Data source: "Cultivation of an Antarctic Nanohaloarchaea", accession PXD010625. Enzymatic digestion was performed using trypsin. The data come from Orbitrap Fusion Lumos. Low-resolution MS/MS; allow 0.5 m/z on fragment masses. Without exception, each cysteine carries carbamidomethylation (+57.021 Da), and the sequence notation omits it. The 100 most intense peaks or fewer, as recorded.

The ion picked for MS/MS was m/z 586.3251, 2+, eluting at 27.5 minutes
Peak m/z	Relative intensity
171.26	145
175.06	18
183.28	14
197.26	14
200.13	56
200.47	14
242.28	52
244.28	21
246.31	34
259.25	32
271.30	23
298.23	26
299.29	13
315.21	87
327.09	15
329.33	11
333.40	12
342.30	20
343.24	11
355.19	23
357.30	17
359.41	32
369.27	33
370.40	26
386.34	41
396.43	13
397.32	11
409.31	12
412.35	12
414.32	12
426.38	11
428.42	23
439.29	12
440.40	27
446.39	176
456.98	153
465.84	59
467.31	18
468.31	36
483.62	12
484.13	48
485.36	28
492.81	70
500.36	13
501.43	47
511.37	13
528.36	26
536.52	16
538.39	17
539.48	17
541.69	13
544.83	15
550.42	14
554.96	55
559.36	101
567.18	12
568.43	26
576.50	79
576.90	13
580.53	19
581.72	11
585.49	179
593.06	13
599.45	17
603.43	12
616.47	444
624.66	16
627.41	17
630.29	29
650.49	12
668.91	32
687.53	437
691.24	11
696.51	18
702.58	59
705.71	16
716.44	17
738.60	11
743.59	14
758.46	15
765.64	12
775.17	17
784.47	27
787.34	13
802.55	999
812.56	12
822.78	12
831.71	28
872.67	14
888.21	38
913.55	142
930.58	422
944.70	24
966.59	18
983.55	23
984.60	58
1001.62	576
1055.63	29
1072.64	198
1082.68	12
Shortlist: {"VAAQDAGLSIAR": "high"}
PTMs: none; Precursor error: -0.0 ppm; Intensity explained: 70%; Bonds covered: 10 of 11; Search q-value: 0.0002; Measured neutral mass: 1170.636 Da; Order not shown by the fragments: A11-R12
Explained peaks: y2 at 246.31, y3 at 359.41, y4 at 446.39, y5 at 559.36, y6 at 616.47, y7 at 687.53, y8 at 802.55, y9 at 930.58, y9^2 at 465.84, y10 at 1001.62, y10^2 at 501.43, y11 at 1072.64, b2 at 171.26, b3 at 242.28, b5 at 485.36, y4-18 at 428.42, y8-18 at 784.47, y9-17 at 913.55, y9-18^2 at 456.98, y10-18 at 983.55, y10-17 at 984.60, y11-17 at 1055.63, b5-17 at 468.31